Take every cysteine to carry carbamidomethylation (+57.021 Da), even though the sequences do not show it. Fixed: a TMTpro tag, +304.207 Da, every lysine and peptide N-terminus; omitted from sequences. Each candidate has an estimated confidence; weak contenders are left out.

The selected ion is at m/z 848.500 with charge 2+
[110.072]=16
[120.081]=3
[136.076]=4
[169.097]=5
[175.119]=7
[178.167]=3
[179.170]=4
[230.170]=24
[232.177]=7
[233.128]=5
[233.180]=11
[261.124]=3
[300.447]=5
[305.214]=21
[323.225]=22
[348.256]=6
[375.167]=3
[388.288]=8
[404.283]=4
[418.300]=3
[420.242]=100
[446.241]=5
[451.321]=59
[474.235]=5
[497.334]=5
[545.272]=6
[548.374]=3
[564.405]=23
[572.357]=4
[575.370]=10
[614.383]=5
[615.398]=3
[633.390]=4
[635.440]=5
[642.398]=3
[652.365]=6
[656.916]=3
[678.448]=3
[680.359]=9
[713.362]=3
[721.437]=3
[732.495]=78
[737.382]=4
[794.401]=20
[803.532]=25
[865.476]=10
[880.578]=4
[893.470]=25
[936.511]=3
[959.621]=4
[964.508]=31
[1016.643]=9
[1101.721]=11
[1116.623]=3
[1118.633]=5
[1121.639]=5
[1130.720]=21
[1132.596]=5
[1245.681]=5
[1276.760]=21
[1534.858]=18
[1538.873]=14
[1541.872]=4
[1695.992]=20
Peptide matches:
  DPYGGVAPALK (confidence 0.99)
Elemental formula: C66[13C]14H128N14[15N]4O21; Monoisotopic mass: 1694.9853 Da; Matched intensity: 66%; Bonds covered: 9 of 10; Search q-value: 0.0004; Residues whose order the peaks leave open: P2-Y3
Labelled peaks: imm Y at 136.076, int. AP at 169.097, int. PY-CO at 233.128, int. PY at 261.124, intact tag at 305.214, int. PYGG at 375.167, b1 at 420.242, y1 at 451.321, int. PYGGV at 474.235, int. PYGGVA at 545.272, y2 at 564.405, y3 at 635.440, a3 at 652.365, b3 at 680.359, y4 at 732.495, b4 at 737.382, b5 at 794.401, y5 at 803.532, a6 at 865.476, b6 at 893.470, a7 at 936.511, y7 at 959.621, b7 at 964.508, y8 at 1016.643, b9 at 1132.596, b10 at 1245.681, y10 at 1276.760, parent at 1695.992

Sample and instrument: Species sampled: Homo sapiens. The digestion used trypsin. Acquisition was done on Q Exactive HF-X. Multiply charged fragments may be listed at their singly charged m/z, since the data were charge-deconvoluted.